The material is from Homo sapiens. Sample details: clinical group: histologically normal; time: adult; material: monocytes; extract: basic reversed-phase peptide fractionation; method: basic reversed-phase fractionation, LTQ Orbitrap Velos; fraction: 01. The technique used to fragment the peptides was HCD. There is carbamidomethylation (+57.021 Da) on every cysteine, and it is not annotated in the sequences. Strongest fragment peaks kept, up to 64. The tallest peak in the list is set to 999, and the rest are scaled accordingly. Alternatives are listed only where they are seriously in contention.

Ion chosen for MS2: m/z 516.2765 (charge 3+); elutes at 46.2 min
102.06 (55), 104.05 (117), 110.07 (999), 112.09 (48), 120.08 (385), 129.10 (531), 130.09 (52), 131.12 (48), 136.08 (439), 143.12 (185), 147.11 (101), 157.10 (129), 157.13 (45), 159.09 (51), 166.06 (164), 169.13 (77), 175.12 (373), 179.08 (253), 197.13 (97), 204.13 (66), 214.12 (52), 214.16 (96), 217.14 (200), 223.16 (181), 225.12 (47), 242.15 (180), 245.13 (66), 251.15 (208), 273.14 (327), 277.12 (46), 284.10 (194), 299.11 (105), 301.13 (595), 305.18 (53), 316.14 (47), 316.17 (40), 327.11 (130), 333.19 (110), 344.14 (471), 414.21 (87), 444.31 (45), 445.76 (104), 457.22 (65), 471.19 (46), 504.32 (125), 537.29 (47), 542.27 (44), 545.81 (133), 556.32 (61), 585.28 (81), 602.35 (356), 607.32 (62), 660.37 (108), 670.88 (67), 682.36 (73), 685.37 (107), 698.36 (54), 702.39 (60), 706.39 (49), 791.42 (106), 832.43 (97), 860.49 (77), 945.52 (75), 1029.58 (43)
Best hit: (carb)-YHLQLFEELRR - confident, 99%
Elemental formula: C70H107N21O19
Theoretical neutral mass: 1545.8052 Da
Precursor error: +1.6 ppm
Bond coverage: 8 of 10
Source protein: Pyruvate kinase PKM (PKM, P14618)
Measured neutral mass: 1545.808 Da
Ion assignments:
ion	m/z
immonium H	110.07
b2	344.14
immonium Y	136.08
immonium F	120.08
y1	175.12
y9^2	602.35
a1	179.08
HL internal	251.15
HL-28 internal	223.16
LQ internal	242.15
y8^2	545.81
y5-17	685.37
y6-17	832.43
LQ-28 internal	214.16
b6-18^2	414.21
b4	585.28
y7-17	945.52
y10^2	670.88
b3	457.22
y4-17	556.32
y5	702.39
immonium E	102.06
b5	698.36
immonium R-17	112.09
a2	316.14
y8-17^2	537.29
FE internal	277.12
y3	444.31